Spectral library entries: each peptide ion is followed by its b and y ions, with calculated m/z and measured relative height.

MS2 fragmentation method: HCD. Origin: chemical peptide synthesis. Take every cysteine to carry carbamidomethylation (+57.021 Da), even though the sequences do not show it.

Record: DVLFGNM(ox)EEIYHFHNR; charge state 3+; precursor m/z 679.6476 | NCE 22
BEGIN PEAKS
#1 215.10 <62.0> b2
#2 289.16 <1.0> y2
#3 328.19 <48.0> b3
#4 426.22 <2.0> y3
#5 475.26 <8.0> b4
#6 493.75 <1.0> y7^2
#7 532.28 <1.0> b5
#8 573.29 <2.0> y4
#9 622.79 <2.0> y9^2
#10 696.31 <3.0> y10^2
#11 710.35 <2.0> y5
#12 753.33 <9.0> y11^2
#13 781.84 <96.0> y12^2
#14 855.38 <100.0> y13^2
#15 873.41 <2.0> y6
#16 911.92 <42.0> y14^2
END PEAKS

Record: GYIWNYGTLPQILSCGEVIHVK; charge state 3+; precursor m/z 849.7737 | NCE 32
BEGIN PEAKS
#1 147.11 <10.0> y1
#2 221.09 <40.0> b2
#3 246.18 <11.0> y2
#4 334.18 <24.0> b3
#5 383.24 <40.0> y3
#6 471.25 <7.0> y8^2
#7 496.32 <17.0> y4
#8 514.76 <4.0> y9^2
#9 520.26 <11.0> b4
#10 595.39 <9.0> y5
#11 634.30 <5.0> b5
#12 724.44 <4.0> y6
#13 740.40 <79.0> y13^2
#14 781.46 <26.0> y7
#15 796.95 <8.0> y14^2
#16 875.98 <7.0> y16^2
#17 941.49 <33.0> y8
#18 957.51 <9.0> y17^2
#19 1014.53 <7.0> y18^2
#20 1028.52 <82.0> y9
#21 1141.60 <63.0> y10
#22 1254.69 <26.0> y11
#23 1382.75 <5.0> y12
#24 1479.80 <100.0> y13
#25 1592.88 <5.0> y14
END PEAKS

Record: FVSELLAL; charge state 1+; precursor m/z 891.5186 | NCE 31
BEGIN PEAKS
#1 203.14 <19.0> y2
#2 247.14 <76.0> b2
#3 316.22 <7.0> y3
#4 334.18 <39.0> b3
#5 463.22 <100.0> b4
#6 576.30 <96.0> b5
#7 689.39 <22.0> b6
#8 760.42 <11.0> b7
END PEAKS

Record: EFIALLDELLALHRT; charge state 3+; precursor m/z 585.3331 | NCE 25
BEGIN PEAKS
#1 276.17 <9.0> y2
#2 277.12 <44.0> b2
#3 299.18 <2.0> y5^2
#4 355.72 <3.0> y6^2
#5 390.20 <8.0> b3
#6 412.26 <2.0> y7^2
#7 413.23 <14.0> y3
#8 461.24 <3.0> b4
#9 476.78 <6.0> y8^2
#10 526.31 <9.0> y4
#11 534.30 <31.0> y9^2
#12 574.32 <1.0> b5
#13 590.84 <91.0> y10^2
#14 597.35 <12.0> y5
#15 647.38 <67.0> y11^2
#16 682.90 <100.0> y12^2
#17 710.43 <5.0> y6
#18 739.44 <34.0> y13^2
#19 812.97 <1.0> y14^2
#20 823.51 <2.0> y7
#21 952.56 <2.0> y8
#22 1067.58 <3.0> y9
END PEAKS